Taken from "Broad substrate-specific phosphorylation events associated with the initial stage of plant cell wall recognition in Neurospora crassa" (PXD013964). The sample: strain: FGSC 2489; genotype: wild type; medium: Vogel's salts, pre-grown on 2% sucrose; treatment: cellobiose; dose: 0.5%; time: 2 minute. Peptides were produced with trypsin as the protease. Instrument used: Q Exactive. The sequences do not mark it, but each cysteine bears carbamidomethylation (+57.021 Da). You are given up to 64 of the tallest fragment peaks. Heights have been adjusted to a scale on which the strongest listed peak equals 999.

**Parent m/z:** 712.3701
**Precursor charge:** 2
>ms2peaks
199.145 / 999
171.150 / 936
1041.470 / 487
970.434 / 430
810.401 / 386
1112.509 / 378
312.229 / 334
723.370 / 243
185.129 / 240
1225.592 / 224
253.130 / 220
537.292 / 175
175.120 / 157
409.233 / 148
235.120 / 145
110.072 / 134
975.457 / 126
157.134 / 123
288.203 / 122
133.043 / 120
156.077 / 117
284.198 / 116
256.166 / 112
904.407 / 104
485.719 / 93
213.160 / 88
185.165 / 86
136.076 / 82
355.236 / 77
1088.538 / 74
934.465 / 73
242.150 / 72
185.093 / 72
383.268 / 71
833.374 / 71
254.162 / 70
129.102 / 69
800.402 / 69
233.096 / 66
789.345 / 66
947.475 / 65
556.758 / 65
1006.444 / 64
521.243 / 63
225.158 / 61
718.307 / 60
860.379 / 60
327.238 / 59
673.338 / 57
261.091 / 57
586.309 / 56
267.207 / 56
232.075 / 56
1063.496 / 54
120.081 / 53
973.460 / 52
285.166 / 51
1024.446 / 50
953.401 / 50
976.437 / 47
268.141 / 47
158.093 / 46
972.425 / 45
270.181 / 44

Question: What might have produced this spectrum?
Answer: {"VVLAACSWQRPH": "very high, 99%"}

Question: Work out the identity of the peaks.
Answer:
ion	m/z
b2	199.145
a2	171.150
y8	1041.470
y7	970.434
y6	810.401
y9	1112.509
b3	312.229
y5	723.370
internal-LA	185.129
y10	1225.592
y2	253.130
y4	537.292
y3	409.233
y2-H2O	235.120
immonium H	110.072
internal-LA-CO	157.134
immonium C(cam)	133.043
y1	156.077
internal-VLA	284.198
internal-LAA	256.166
y7²⁺	485.719
internal-VL	213.160
internal-VL-CO	185.165
internal-VLAA	355.236
b4	383.268
internal-RP	254.162
y9²⁺	556.758
y8²⁺	521.243
b10²⁺	586.309
internal-AC	232.075
internal-QR	285.166
y8-NH3	1024.446
y7-NH3	953.401

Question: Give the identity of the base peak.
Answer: mz=199.145; ion=b2; description=the first 2 residues (VV), charge 1+

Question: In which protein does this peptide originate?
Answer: Elongation factor 3 (NCU07922, Q7S9Z6), residues 917 to 928.

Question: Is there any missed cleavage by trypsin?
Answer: Zero missed sites.